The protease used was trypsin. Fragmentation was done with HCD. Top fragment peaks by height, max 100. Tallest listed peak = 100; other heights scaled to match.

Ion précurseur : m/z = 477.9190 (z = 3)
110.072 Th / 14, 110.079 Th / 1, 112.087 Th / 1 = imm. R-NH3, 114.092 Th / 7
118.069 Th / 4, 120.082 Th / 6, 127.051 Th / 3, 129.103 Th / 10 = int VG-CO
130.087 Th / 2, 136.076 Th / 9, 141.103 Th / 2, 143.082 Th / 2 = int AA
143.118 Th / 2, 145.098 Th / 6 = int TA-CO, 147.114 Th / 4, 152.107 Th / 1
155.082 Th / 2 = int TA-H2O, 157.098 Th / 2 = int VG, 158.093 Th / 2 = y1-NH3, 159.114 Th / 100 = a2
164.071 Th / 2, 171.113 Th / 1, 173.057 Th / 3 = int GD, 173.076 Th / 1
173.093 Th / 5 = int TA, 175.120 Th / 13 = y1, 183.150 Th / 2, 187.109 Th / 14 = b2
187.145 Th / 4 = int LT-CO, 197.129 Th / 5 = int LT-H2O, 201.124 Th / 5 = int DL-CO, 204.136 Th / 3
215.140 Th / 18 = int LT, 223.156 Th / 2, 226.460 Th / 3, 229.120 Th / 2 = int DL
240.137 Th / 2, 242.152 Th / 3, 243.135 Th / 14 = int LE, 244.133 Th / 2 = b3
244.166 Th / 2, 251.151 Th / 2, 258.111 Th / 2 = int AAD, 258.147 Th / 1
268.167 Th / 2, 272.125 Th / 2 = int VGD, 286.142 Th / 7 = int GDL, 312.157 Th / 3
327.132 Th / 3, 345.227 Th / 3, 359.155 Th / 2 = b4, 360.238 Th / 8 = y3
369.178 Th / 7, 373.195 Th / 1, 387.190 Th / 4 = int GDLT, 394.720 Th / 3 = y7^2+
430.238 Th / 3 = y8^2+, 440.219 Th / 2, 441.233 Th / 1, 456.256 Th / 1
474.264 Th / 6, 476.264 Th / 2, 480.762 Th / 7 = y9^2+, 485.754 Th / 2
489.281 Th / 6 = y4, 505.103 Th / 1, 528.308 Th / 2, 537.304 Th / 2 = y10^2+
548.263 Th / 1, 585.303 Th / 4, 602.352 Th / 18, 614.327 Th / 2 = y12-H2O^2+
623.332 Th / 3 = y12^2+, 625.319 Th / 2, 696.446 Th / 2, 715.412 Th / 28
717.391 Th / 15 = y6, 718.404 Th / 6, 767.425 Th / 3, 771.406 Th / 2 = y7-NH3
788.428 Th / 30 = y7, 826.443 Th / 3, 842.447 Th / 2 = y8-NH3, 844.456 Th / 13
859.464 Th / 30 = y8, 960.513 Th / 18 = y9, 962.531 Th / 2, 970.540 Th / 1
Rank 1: SVGDLTAADLEGKR
Confidence: almost certain
Mods: none; Theoretical neutral mass: 1430.7365 Da; Precursor mass error: -0.9 ppm; Cleavages seen: 10 of 13; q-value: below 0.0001; Measured neutral mass: 1430.735 Da; Order taken from the database: S1-V2, D9-L10, G12-K13